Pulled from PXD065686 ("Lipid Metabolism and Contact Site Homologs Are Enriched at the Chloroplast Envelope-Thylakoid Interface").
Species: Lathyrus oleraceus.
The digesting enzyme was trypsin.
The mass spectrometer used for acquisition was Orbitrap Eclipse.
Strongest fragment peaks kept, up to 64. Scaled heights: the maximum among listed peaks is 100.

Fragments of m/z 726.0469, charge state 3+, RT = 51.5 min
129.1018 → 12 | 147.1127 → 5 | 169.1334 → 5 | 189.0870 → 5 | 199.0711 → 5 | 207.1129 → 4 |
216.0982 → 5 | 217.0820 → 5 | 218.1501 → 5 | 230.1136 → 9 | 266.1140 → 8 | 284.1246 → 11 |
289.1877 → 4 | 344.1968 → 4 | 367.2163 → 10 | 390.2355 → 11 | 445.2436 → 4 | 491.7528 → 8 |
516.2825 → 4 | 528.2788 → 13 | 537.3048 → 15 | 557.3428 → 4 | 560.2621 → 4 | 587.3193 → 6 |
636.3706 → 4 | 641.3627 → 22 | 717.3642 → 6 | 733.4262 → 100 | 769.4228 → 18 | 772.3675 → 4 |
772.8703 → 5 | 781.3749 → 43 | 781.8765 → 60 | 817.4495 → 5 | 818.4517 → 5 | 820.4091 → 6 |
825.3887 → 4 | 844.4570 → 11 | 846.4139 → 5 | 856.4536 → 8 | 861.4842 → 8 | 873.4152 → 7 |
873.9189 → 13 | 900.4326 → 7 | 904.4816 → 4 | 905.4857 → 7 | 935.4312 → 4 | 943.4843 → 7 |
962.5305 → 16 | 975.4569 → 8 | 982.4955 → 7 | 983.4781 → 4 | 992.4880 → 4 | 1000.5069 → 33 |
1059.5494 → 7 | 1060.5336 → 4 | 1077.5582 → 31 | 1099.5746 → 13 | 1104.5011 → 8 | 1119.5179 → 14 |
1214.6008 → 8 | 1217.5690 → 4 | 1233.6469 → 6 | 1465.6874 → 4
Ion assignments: 147.1127 -> y1 +K, 218.1501 -> y2 +A, 289.1877 -> y3 +A, 390.2355 -> y4 +T, 537.3048 -> y5 +F, 636.3706 -> y6 +V, 733.4262 -> y7 +P, 367.2163 -> y7^2, 861.4842 -> y8 +Q, 962.5305 -> y9 +T, 1077.5582 -> y10 +D, 1233.6469 -> y12 +GV, 528.2788 -> b5, 641.3627 -> b6 +L, 769.4228 -> b7 +Q, 856.4536 -> b8 +S, 943.4843 -> b9 +S, 1000.5069 -> b10 +G, 1099.5746 -> b11 +V, 1214.6008 -> b12 +D, 129.1018 -> y1-18, 844.4570 -> y8-17, 1059.5494 -> y10-18, 1060.5336 -> y10-17, 982.4955 -> b10-18, 983.4781 -> b10-17, 491.7528 -> b10-18^2, 189.0870 -> int DT-28, 199.0711 -> int DT-18, 216.0982 -> int QS, 217.0820 -> int DT, 230.1136 -> int TQ, 344.1968 -> int PVF, 445.2436 -> int PVFT, 516.2825 -> int PVFTA, 587.3193 -> int PVFTAA
Sequence: KAQEALQSSGVDTQPVFTAAK, confident
Monoisotopic mass: 2175.1172 Da; Error: +0.8 ppm; Share of listed intensity explained: 63%; Backbone bonds with an ion: 16 of 20; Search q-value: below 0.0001